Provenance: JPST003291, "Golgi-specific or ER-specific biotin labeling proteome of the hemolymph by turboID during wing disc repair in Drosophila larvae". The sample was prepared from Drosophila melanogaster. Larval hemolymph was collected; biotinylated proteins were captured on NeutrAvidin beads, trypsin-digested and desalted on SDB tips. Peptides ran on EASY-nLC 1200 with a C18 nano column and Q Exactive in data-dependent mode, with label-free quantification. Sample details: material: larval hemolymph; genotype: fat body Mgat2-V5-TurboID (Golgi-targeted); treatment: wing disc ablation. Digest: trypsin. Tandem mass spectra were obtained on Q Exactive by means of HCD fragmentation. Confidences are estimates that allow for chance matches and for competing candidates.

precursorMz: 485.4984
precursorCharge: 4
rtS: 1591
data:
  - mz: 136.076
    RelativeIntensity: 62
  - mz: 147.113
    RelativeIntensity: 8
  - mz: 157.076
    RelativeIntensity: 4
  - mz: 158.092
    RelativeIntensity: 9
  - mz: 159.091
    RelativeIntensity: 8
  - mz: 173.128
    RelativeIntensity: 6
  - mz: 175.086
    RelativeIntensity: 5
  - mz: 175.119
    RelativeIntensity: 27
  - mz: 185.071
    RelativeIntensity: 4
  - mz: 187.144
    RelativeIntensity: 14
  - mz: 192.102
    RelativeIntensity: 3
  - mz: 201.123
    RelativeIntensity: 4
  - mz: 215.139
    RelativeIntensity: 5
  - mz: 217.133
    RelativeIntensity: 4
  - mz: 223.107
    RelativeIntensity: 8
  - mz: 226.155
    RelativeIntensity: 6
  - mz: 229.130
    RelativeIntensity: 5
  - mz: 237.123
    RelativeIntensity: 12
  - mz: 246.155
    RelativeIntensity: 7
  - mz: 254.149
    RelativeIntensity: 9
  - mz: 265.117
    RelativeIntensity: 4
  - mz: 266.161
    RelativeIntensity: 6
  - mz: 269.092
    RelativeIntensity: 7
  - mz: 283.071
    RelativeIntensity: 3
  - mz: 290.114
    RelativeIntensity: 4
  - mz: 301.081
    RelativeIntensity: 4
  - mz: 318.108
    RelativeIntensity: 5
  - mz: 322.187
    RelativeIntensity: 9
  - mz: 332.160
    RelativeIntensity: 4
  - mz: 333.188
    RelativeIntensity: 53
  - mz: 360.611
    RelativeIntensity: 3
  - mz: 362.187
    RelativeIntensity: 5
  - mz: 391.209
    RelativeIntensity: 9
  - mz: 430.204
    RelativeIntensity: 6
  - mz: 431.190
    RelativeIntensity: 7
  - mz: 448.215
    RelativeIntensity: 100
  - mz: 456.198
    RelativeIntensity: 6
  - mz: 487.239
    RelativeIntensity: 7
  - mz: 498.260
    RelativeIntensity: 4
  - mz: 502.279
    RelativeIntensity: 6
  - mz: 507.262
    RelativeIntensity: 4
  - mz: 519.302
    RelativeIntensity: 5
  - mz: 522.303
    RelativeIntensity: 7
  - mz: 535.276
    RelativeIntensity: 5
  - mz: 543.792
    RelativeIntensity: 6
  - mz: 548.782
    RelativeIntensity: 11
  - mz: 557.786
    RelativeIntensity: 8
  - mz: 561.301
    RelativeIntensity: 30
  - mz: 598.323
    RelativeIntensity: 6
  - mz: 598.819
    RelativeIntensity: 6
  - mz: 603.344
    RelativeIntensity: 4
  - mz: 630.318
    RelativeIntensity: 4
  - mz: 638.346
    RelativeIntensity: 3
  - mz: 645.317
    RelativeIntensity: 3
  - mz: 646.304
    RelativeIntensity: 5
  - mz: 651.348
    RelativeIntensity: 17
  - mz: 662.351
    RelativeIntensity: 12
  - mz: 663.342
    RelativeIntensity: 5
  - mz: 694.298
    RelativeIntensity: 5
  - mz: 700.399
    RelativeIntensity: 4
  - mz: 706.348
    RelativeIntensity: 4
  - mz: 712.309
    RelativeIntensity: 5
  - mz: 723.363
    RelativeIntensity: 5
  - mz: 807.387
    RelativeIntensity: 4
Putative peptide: [+26.0157]-LNHKPFSYTYTIDSAR
Chance of being right: 0.90
Other contenders: none
Modifications: an acetaldehyde adduct on the N-terminus | Precursor mass error: +0.5 ppm | Share of listed intensity explained: 69% | Bond coverage: 11 of 15 | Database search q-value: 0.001 | Organism: Drosophila melanogaster | Neutral mass: 1937.964 Da
Fragment annotation: [(175.119, "y1+"), (246.155, "y2+"), (333.188, "y3+"), (448.215, "y4+"), (561.301, "y5+"), (662.351, "y6+"), (254.149, "b2+"), (391.209, "b3+"), (519.302, "b4+"), (507.262, "b8++"), (557.786, "b9++"), (158.092, "y1-NH3+"), (229.130, "y2-NH3+"), (430.204, "y4-H2O+"), (431.190, "y4-NH3+"), (645.317, "y6-NH3+"), (237.123, "b2-NH3+"), (502.279, "b4-NH3+"), (498.260, "b8-H2O++"), (548.782, "b9-H2O++"), (630.318, "b10-H2O++"), (226.155, "a2+"), (187.144, "internal TI-CO"), (215.139, "internal TI"), (265.117, "internal YT"), (266.161, "internal HK"), (332.160, "internal PFS"), (136.076, "imm. Y")]